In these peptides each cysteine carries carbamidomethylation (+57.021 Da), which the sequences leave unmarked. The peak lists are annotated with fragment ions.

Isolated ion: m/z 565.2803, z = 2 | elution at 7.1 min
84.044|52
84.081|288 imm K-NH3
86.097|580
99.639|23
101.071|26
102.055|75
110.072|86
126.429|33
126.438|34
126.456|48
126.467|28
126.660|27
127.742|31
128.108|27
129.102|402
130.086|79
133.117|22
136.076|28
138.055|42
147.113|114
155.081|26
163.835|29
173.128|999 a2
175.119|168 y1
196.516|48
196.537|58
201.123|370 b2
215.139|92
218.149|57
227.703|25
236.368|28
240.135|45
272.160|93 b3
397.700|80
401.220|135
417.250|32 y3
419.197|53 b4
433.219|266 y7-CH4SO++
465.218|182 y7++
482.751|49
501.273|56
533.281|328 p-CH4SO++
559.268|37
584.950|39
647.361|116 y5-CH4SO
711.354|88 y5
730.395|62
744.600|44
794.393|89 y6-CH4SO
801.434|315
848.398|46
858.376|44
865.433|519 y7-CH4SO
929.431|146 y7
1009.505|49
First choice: TVAM[+15.9949]M[+15.9949]FNKR, probability 98%
Monoisotopic mass: 1128.5420 Da; Precursor mass error: +3.6 ppm; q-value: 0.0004; From protein: Ornithine carbamoyltransferase, mitochondrial (SMACR_02389, A0A8S8ZQK0); Protein positions: 82-90; Neutral mass: 1128.546 Da

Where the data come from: Derived from Sordaria macrospora. Proteolysis: trypsin.